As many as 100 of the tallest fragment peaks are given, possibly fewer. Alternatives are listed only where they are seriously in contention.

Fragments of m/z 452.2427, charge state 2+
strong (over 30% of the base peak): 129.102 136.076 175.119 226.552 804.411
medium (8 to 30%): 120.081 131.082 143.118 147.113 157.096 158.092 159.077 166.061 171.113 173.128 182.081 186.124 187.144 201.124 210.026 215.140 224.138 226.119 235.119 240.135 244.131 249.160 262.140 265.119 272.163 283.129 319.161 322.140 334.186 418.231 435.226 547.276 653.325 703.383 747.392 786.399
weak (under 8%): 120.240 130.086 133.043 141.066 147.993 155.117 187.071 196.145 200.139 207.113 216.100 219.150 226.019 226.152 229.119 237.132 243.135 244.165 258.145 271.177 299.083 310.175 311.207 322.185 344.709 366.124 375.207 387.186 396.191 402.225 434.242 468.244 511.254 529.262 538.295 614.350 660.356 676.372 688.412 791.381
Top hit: VGSLEVGKD
Estimated probability: 50%
Alternatives: VGSIEVGKD (confidence 50%)
Neutral mass: 902.471 Da
Interpreted peaks (top candidate): {"129.102": "a2", "804.411": "y8", "157.096": "b2", "319.161": "y3", "418.231": "y4", "747.392": "y7", "547.276": "y5", "240.135": "int. GSL-H2O", "244.131": "b3", "226.119": "b3-H2O", "786.399": "y8-H2O", "262.140": "y2", "387.186": "int. GSLE", "529.262": "y5-H2O", "660.356": "y6", "468.244": "b5-H2O", "258.145": "int. GSL"}

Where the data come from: Organism of origin: Fervidobacterium pennivorans DSM 9078. The sample: strain: DSM 9078; genome: CP003260. Digested with trypsin. Measurements were performed with Orbitrap Exploris 480 as the instrument.